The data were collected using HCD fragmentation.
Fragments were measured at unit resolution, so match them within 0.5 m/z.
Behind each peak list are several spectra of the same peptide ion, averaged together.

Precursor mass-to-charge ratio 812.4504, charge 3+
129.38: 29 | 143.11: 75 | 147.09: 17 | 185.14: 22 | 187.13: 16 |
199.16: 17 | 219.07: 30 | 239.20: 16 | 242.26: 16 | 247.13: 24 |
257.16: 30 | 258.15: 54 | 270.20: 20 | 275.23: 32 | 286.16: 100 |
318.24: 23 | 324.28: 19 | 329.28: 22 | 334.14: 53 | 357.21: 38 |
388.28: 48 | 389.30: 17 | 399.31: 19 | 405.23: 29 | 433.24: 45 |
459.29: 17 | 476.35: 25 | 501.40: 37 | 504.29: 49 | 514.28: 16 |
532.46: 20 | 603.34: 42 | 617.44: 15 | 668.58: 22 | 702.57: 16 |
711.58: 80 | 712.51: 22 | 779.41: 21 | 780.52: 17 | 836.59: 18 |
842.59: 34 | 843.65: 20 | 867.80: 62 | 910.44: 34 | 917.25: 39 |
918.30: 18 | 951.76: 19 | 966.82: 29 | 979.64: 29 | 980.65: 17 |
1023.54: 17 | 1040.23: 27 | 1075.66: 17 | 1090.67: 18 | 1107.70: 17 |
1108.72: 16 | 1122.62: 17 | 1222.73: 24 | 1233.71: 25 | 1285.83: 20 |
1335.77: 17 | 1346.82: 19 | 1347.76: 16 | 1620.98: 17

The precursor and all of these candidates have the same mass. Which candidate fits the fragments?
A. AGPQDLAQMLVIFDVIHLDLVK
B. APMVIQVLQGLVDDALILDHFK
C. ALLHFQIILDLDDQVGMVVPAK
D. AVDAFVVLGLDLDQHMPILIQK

D (AVDAFVVLGLDLDQHMPILIQK). b and y ions matched to peaks: 2 for A, 4 for B, 4 for C and 22 for D.

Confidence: 99%
Peaks accounted for: 147.09 [y1 +K] | 275.23 [y2 +Q] | 388.28 [y3 +I] | 501.40 [y4 +L] | 711.58 [y6 +PI] | 842.59 [y7 +M] | 979.64 [y8 +H] | 1107.70 [y9 +Q] | 1222.73 [y10 +D] | 1335.77 [y11 +L] | 668.58 [y11^2] | 1620.98 [y14 +GLD] | 867.80 [y15^2 +L] | 917.25 [y16^2 +V] | 966.82 [y17^2 +V] | 1040.23 [y18^2 +F] | 1075.66 [y19^2 +A] | 286.16 [b3 +AVD] | 357.21 [b4 +A] | 504.29 [b5 +F] | 603.34 [b6 +V] | 702.57 [b7 +V] | 257.16 [y2-H2O] | 1090.67 [y9-NH3] | 143.11 [a2] | 258.15 [a3] | 476.35 [a5] | 389.30 [y3 iso1] | 712.51 [y6 iso1] | 843.65 [y7 iso1] | 980.65 [y8 iso1]